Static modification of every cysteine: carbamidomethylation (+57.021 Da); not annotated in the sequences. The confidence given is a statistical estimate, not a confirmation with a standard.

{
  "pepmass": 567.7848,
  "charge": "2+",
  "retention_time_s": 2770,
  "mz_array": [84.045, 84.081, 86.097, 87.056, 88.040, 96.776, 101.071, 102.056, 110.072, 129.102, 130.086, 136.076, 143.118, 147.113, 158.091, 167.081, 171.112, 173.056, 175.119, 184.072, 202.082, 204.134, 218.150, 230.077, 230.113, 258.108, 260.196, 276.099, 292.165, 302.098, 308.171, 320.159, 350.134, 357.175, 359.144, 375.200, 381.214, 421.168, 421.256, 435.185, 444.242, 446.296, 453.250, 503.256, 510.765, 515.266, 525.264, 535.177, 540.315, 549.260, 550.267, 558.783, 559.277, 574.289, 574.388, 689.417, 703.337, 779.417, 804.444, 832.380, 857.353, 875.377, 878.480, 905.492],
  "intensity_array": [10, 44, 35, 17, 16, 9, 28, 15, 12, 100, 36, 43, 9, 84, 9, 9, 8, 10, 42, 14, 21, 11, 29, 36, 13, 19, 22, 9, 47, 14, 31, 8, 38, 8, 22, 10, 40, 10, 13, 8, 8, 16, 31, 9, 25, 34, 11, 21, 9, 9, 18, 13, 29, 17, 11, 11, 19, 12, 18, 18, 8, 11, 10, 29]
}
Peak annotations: 84.081 -> immonium K-NH3, 86.097 -> immonium L/I, 87.056 -> a1, 88.040 -> immonium D, 129.102 -> y1-H2O, 130.086 -> y1-NH3, 147.113 -> y1, 202.082 -> a2, 230.077 -> b2, 260.196 -> y2, 444.242 -> y8-H2O^2, 446.296 -> y4, 453.250 -> y8^2, 510.765 -> y9^2, 558.783 -> p-H2O^2, 559.277 -> p-NH3^2, 574.388 -> y5, 689.417 -> y6, 804.444 -> y7, 875.377 -> b8, 905.492 -> y8
Match: NDTDDKSVIK, confident, 99%
Formula: C46H79N13O20; Precursor mass error: -1.2 ppm; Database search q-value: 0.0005; Measured neutral mass: 1133.555 Da; Cleavage: one end was not made by the enzyme

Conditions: Experimental condition: organism: Synechococcus; treatment: cyanophage infection. The peptides come from proteins digested with trypsin. Precursors were fragmented using HCD; instrument: Q Exactive.